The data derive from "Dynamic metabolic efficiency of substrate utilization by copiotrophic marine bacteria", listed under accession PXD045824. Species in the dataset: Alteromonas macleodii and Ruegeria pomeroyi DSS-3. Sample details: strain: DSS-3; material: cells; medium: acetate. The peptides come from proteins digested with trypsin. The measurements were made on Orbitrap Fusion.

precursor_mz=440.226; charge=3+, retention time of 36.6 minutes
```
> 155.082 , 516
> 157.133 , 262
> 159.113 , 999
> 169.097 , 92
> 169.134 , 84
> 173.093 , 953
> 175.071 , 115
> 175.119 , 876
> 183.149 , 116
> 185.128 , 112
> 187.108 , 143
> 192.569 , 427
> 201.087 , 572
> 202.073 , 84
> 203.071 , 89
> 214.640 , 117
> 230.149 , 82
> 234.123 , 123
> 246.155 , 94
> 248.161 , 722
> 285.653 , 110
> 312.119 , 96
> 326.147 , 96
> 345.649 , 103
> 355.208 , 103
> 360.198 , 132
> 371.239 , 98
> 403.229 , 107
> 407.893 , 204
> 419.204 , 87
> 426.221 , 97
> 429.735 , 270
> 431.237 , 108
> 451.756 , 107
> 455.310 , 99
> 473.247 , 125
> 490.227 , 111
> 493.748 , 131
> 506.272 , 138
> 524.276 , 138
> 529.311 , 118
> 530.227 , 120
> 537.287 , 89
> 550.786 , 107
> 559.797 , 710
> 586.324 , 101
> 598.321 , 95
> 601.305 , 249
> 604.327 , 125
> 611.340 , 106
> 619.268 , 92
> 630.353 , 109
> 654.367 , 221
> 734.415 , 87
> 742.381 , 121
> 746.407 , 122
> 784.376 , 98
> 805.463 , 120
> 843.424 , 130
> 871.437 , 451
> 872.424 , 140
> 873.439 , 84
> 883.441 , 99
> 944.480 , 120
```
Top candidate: AEAADRLASGETK
P(correct): 90%
Alternative assignments: none close
Molecular formula: C53H91N17O22
Theoretical neutral mass: 1317.6525 Da
Share of listed intensity explained: 26%
Cleavages seen: 3 of 12
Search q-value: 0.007
Precursor neutral mass: 1317.656 Da
Identified fragments: 173.093: a2; 248.161: y2; 559.797: y11²⁺; 201.087: b2; 524.276: y10²⁺; 550.786: y11-H2O²⁺; 230.149: y2-H2O